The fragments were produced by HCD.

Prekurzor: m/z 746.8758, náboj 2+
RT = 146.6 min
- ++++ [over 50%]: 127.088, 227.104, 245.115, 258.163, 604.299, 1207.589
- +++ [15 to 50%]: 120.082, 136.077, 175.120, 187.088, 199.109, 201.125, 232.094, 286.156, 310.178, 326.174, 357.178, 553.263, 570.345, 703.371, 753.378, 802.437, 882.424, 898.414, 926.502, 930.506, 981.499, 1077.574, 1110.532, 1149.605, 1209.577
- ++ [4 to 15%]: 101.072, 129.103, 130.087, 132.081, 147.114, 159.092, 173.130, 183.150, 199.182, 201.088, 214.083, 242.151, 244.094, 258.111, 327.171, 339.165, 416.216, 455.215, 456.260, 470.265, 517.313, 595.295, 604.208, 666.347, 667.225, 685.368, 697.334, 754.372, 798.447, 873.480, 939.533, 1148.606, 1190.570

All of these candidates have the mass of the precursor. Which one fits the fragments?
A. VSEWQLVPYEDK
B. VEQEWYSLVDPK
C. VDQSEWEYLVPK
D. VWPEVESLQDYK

It is D, VWPEVESLQDYK. The b and y ion matches total 2 for A, 3 for B, 2 for C and 12 for D.

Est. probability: 99%
Peaks accounted for:
ion	m/z
y10	1207.589
y10++	604.299
a2	258.163
y8	981.499
b2	286.156
y2	310.178
internal PEV	326.174
y6	753.378
y7	882.424
imm(Y)	136.077
y9	1110.532
internal LQD	357.178
y4	553.263
y1	147.114
y1-H2O	129.103
imm(W)	159.092
y5	666.347
imm(Q)	101.072
y10-H2O++	595.295
y11++	697.334
internal PEVE	455.215
y10-NH3	1190.570
y1-NH3	130.087